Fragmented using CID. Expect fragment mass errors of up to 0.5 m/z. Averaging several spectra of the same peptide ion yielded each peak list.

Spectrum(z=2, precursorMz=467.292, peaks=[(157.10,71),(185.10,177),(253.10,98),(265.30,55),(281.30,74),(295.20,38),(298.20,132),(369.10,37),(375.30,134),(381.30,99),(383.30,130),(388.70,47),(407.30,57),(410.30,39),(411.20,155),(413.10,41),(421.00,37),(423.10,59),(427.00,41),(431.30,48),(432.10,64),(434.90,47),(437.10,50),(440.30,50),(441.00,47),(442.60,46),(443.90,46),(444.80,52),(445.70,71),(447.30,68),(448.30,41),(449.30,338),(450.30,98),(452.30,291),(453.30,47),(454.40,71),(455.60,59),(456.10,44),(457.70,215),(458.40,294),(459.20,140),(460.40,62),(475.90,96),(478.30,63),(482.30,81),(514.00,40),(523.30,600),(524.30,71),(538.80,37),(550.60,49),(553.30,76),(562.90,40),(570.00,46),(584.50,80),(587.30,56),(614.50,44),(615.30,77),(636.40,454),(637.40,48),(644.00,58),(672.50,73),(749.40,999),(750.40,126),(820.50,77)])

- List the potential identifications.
  1. LALLAAFSK (confidence 99%)

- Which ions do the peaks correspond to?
  - 157.10: a2+
- 185.10: b2+
- 253.10: y5-H2O++
- 298.20: b3+
- 375.30: y7++
- 381.30: y3+
- 383.30: a4+
- 411.20: b4+
- 452.30: y4+
- 453.30: y4+ M+1
- 458.40: prec-H2O++
- 482.30: b5+
- 523.30: y5+
- 524.30: y5+ M+1
- 553.30: b6+
- 636.40: y6+
- 637.40: y6+ M+1
- 749.40: y7+
- 750.40: y7+ M+1
- 820.50: y8+

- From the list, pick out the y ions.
  y3, y4, y5, y6, y7 and y8.